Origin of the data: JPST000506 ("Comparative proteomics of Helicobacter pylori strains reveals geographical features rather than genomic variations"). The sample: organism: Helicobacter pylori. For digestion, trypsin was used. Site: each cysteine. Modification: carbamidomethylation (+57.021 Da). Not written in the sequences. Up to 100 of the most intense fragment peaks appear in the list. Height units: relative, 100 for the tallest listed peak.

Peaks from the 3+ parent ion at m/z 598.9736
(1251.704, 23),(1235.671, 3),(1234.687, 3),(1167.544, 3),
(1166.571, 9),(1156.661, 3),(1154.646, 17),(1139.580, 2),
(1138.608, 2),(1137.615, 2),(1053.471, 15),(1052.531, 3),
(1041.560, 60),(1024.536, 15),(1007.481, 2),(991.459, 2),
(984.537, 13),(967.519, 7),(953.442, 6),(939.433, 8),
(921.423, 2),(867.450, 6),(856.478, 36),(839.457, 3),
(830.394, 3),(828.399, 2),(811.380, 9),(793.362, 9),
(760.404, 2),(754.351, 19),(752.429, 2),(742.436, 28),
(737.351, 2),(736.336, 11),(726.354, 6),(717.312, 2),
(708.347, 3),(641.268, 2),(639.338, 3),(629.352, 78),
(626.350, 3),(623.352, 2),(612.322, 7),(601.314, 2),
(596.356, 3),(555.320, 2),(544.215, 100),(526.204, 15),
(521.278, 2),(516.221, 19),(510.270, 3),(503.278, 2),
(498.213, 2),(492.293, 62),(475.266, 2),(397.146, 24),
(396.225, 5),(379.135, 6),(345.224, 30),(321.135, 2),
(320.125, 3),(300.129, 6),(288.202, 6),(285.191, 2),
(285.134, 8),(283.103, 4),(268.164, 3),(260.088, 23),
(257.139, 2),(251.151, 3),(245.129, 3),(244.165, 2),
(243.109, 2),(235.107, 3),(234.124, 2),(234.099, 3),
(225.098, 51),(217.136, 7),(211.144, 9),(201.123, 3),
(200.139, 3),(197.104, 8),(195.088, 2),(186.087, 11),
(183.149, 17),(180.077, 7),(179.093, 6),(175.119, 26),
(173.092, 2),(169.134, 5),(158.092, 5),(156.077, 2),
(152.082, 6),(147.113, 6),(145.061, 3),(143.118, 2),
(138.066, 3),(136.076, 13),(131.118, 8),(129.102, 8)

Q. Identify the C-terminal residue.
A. Arginine (R)

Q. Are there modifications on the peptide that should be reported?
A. No, nothing to report.

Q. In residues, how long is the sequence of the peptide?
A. 16 residues long.

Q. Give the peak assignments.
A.
y1 +R: 175.119
y2 +I: 288.202
y3 +G: 345.224
y4 +F: 492.293
y5 +H: 629.352
y6 +L: 742.436
y7 +N: 856.478
y8 +Q: 984.537
y9 +G: 1041.560
y9++: 521.278
y10 +L: 1154.646
y11 +P: 1251.704
y11++: 626.350
b2 +HS: 225.098
b4 +GD: 397.146
b5 +F: 544.215
b6 +P: 641.268
b6++: 321.135
b7 +L: 754.351
b8 +G: 811.380
b9 +Q: 939.433
b10 +N: 1053.471
y1-NH3: 158.092
y4-NH3: 475.266
y5-NH3: 612.322
y7-NH3: 839.457
y8-NH3: 967.519
y9-NH3: 1024.536
y10-NH3: 1137.615
b4-H2O: 379.135
b5-H2O: 526.204
b7-H2O: 736.336
b8-H2O: 793.362
b9-H2O: 921.423
a2: 197.104
a5: 516.221
a7: 726.354
internal-SG: 145.061
internal-PL-CO: 183.149
internal-GQ: 186.087
internal-PL: 211.144
internal-QN: 243.109
internal-FP: 245.129
internal-LH: 251.151
internal-HF-CO: 257.139
internal-SGD: 260.088
internal-PLG: 268.164
internal-HF: 285.134
internal-GQN: 300.129
internal-GDF: 320.125
internal-PLGQ: 396.225
internal-PLGQN: 510.270
internal-PLGQNL: 623.352

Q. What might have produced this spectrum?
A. HSGDFPLGQNLHFGIR 99%

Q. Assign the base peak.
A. That peak, m/z 544.215, is b5: the first 5 residues (HSGDF), charge 1+.

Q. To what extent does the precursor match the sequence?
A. Computed m/z 598.9727, giving +1.6 ppm error.